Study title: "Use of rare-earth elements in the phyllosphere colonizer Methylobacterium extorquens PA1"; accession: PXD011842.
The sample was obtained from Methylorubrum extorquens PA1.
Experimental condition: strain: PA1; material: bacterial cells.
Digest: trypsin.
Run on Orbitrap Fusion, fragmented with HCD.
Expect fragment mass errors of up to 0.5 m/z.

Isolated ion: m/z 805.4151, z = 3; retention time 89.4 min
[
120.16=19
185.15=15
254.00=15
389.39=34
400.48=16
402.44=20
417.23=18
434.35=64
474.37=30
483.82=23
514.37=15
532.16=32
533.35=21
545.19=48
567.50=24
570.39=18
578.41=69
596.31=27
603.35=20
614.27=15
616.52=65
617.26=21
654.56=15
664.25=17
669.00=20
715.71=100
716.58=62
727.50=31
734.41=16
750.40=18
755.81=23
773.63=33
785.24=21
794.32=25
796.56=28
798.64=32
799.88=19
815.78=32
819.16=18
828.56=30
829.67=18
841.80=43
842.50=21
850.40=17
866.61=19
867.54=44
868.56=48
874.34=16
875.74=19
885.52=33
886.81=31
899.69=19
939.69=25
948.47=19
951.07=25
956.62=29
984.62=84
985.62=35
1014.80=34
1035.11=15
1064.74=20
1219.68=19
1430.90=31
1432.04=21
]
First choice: RGDSPTLASVPDGFDALVAADLAR - 99%
Mods: none
Formula: C104H168N30O36
Precursor mass error: -0.1 ppm
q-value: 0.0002
From protein: Transcription-repair-coupling factor (mfd, A0AAX3WE50)
Position in protein: 35-58
Organism: Methylorubrum extorquens
Stretches of unproven order: R1-T6, P11-F14, D21-R24
Marked peaks: 120.16 F immonium, 474.37 y4, 545.19 y5, 596.31 b6-H2O, 614.27 b6, 616.52 y6, 715.71 y7, 727.50 b7, 785.24 b16-H2O++, 794.32 b16++, 798.64 b8, 828.56 y8, 829.67 y8 isotope, 850.40 b17++, 867.54 b9-H2O, 868.56 b9-NH3, 885.52 b9, 899.69 y9, 956.62 a10, 984.62 b10, 985.62 b10 isotope, 1014.80 y10, 1064.74 b11-NH3, 1430.90 y14, 1432.04 y14 isotope